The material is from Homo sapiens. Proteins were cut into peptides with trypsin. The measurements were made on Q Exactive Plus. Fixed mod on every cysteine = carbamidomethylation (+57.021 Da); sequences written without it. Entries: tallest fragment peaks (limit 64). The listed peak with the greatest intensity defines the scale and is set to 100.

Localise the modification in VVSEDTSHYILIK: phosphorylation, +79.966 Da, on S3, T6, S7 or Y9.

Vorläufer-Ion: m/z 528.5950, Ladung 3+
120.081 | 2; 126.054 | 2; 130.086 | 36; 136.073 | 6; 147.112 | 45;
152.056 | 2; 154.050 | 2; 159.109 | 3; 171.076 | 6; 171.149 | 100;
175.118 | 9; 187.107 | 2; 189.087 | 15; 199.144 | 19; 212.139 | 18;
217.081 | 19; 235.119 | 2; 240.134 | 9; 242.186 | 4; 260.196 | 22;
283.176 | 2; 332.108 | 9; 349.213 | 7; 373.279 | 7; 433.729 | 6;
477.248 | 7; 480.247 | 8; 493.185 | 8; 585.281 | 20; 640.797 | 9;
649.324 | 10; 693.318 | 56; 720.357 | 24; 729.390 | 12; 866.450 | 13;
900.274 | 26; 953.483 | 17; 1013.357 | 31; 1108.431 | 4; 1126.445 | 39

The peptide is VVSEDTSHY[Phospho]ILIK; the site is Y9. The fragment evidence, y6++ at 433.729, y5 at 729.390 and y6 at 866.450, agrees with Y9 but not with S7. Looking at y5 at 729.390, y6 at 866.450 and y7 at 953.483, the match is with Y9, not with T6. The fragment evidence, y9++ at 585.281, y6 at 866.450 and y7 at 953.483, agrees with Y9 but not with S3.

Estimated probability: 99%
Fragment assignments: y1 at 147.112; y2 at 260.196; y3 at 373.279; y5 at 729.390; y6 at 866.450; y6++ at 433.729; y7 at 953.483; y7++ at 477.248; y9++ at 585.281; y11++ at 693.318; b2 at 199.144; y1-NH3 at 130.086; y2-H2O at 242.186; y10-H2O++ at 640.797; a2 at 171.149; internal-TS-H2O at 171.076; internal-VS at 187.107; internal-TS at 189.087; internal-SE at 217.081; internal-SED at 332.108; imm. Y at 136.073